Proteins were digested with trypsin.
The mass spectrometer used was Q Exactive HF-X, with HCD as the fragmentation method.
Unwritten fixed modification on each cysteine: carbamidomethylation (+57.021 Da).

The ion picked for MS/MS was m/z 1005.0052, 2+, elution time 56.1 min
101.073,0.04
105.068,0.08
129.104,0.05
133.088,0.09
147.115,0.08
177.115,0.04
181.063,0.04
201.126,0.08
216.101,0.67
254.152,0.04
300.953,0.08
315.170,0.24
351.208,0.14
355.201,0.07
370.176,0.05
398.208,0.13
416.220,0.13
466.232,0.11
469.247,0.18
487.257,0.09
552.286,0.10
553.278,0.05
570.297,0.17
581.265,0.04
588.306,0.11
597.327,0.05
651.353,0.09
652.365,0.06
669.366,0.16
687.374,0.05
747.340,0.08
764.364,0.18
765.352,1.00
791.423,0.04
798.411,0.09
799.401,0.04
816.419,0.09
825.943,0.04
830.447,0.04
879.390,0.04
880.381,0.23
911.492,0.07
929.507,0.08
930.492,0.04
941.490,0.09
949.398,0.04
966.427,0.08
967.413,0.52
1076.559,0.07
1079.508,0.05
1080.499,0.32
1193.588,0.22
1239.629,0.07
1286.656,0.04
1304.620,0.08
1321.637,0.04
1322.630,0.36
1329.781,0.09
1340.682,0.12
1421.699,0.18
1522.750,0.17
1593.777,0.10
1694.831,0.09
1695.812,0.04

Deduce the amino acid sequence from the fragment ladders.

The precursor, m/z 1005.0052 with charge state 2+, has neutral mass 2007.996 Da.

Start at 19.018 (water plus a proton) and follow the y series from the C-terminus:
y1 147.115: +128.097 = K
y3 351.208: +204.093 = a gap consistent with F + G
y4 466.232: +115.024 = perhaps D
y5 581.265: +115.033 = D
y7 765.352: +184.087 = a gap consistent with P + S
y8 880.381: +115.029 = D
y9 967.413: +87.032 = S
y10 1080.499: +113.086 = L/I
y11 1193.588: +113.089 = L/I
y12 1322.630: +129.042 = E
y13 1421.699: +99.069 = V
y14 1522.750: +101.051 = T
y15 1593.777: +71.027 = A
y16 1694.831: +101.054 = T
The gap from the last y ion to the whole peptide (MH+) is 314.17, which corresponds to a gap consistent with K + W

In the b series, reading runs from the N-terminus and begins at a proton (1.007):
b2 216.101: +215.094 = a gap consistent with N + T, or Q + S
b3 315.170: +99.069 = V
b4 416.220: +101.050 = T
b5 487.257: +71.037 = A
b6 588.306: +101.049 = T
b7 687.374: +99.068 = V
b8 816.419: +129.045 = E
b9 929.507: +113.088 = L/I

Combined: {215.094}VTATVELLSD{184.087}D{115.024}{204.093}K. These steps give only the mass of each gap. Any L could be I.

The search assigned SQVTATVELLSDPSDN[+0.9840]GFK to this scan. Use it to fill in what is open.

Gap 215.094 -> SQ (215.091)
Gap 184.087 -> PS (184.085)
Gap 115.024 -> N[+0.9840] (115.027)
Gap 204.093 -> GF (204.090)
Whole peptide: calculated 2007.964 Da, measured 2007.996.

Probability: 0.99
Marked peaks:
m/z 765.352: y7
m/z 216.101: b2
m/z 967.413: y9
m/z 1322.630: y12
m/z 1080.499: y10
m/z 315.170: b3
m/z 880.381: y8
m/z 1193.588: y11
m/z 469.247: b5-H2O
m/z 1421.699: y13
m/z 570.297: b6-H2O
m/z 1522.750: y14
m/z 669.366: b7-H2O
m/z 351.208: y3
m/z 398.208: b4-H2O
m/z 416.220: b4
m/z 588.306: b6
m/z 466.232: y4
m/z 1593.777: y15
m/z 798.411: b8-H2O
m/z 1694.831: y16
m/z 816.419: b8
m/z 487.257: b5
m/z 929.507: b9
m/z 747.340: y7-H2O
m/z 147.115: y1
m/z 1304.620: y12-H2O
m/z 201.126: int VT
m/z 911.492: b9-H2O
m/z 687.374: b7
m/z 129.104: y1-H2O
m/z 949.398: y9-H2O
m/z 581.265: y5
m/z 799.401: b8-NH3
m/z 101.073: imm(Q)